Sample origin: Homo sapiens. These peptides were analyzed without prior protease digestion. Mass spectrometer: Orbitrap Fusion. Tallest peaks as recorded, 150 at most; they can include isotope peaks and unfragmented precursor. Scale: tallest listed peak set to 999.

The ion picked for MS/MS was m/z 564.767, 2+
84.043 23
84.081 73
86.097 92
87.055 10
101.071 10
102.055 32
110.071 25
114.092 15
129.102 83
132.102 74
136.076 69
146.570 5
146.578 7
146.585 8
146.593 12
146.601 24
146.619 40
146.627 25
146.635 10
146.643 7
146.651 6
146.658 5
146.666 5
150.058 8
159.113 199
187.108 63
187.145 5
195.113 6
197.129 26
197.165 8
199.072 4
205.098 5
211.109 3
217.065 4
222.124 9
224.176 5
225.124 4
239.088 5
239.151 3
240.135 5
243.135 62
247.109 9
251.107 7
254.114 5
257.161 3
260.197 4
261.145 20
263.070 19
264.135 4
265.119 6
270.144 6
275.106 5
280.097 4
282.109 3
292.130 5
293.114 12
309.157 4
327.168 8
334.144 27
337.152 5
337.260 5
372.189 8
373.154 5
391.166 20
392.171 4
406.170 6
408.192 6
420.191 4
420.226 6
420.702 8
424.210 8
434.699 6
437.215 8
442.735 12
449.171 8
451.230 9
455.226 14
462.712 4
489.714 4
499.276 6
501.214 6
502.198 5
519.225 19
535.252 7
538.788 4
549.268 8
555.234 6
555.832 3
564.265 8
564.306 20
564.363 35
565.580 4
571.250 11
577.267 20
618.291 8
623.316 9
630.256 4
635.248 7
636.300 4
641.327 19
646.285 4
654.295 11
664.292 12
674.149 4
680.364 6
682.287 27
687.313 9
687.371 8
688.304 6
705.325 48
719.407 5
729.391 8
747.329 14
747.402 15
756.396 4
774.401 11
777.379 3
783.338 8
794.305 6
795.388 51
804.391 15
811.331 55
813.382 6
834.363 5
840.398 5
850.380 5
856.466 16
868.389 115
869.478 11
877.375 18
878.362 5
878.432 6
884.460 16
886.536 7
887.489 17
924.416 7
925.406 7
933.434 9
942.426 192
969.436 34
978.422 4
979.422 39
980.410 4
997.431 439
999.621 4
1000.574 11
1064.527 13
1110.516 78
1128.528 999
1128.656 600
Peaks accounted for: 132.10 is y1, 261.15 is y2, 424.21 is y3, 680.36 is y5, 795.39 is y6, 942.43 is y7, 187.11 is b2, 334.14 is b3, 449.17 is b4, 577.27 is b5, 705.33 is b6, 868.39 is b7, 434.70 is b7 2+, 997.43 is b8, 114.09 is y1-H2O, 243.14 is y2-H2O, 777.38 is y6-H2O, 878.43 is y7-CH4SO, 924.42 is y7-H2O, 925.41 is y7-NH3, 462.71 is y7-H2O 2+, 270.14 is b3-CH4SO, 641.33 is b6-CH4SO, 687.31 is b6-H2O, 688.30 is b6-NH3, 804.39 is b7-CH4SO, 850.38 is b7-H2O, 933.43 is b8-CH4SO, 979.42 is b8-H2O, 980.41 is b8-NH3, 159.11 is a2, 549.27 is a5, 840.40 is a7, 969.44 is a8, 1128.53 is precursor, 372.19 is internal DKQ, 391.17 is internal M(ox)DK, 420.23 is internal KQY, 519.23 is internal M(ox)DKQ, 535.25 is internal DKQY, 84.04 is Imm-E-H2O, 84.08 is Imm-K-NH3, 86.10 is Imm-L/I, 101.07 is Imm-Q, 102.06 is Imm-E, 136.08 is Imm-Y, 392.17 is internal M(ox)DK M+1
Interpretation: SVM(ox)DKQYEI
Estimated probability: 99%
Alternatives: none in contention
Mods: oxidation on M3 | Molecular formula: C48H77N11O18S | Matched intensity: 63% | Source protein: D-aminoacyl-tRNA deacylase 1 (DTD1, Q8TEA8) | Position in protein: 66-74 | Protein's organism: Homo sapiens | Precursor neutral mass: 1127.519 Da | Residues the ladder does not order: S1-V2